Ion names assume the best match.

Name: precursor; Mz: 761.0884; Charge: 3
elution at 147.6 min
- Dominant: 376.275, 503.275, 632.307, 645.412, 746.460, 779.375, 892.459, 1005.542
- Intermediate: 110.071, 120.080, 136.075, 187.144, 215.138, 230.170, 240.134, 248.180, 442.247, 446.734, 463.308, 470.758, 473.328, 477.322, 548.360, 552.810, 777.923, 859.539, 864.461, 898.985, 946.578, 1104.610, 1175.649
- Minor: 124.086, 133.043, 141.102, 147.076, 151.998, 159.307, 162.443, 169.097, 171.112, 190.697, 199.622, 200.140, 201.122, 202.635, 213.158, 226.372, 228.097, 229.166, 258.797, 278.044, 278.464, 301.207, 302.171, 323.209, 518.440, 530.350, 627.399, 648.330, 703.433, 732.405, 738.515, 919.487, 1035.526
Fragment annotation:
376.275 → y1
477.322 → y2
548.360 → y3
645.412 → y4
323.209 → y4^2
746.460 → y5
859.539 → y6
946.578 → y7
301.207 → b1
632.307 → b4
779.375 → b5
892.459 → b6
1005.542 → b7
1104.610 → b8
1175.649 → b9
530.350 → y3-H2O
627.399 → y4-H2O
864.461 → a6
141.102 → internal PA-CO
169.097 → internal PA
171.112 → internal VA
187.144 → internal LT-CO
201.122 → internal SL
213.158 → internal IV
215.138 → internal LT
302.171 → internal SLT
120.080 → imm. F
133.043 → imm. C(cam)
230.170 → cleaved tag
Peptide: (tmt)-AESDFIIVAC(cam)SLTPATK(tmt), 0.99
Theoretical neutral mass: 2280.2441 Da | Precursor error: -0.3 ppm | Matched intensity: 71% | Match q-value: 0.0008 | Protein match: Glyoxylate and hydroxypyruvate reductase (GRHPR, A0ABI7WNE2) | Protein's organism: Felis catus | Specificity: one end was not made by the enzyme | Order taken from the database: E2-D4

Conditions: Source species: Felis catus. Sample details: material: kidney cortex. Enzymatic digestion was performed using trypsin. Tandem mass spectra were obtained on Orbitrap Fusion Lumos.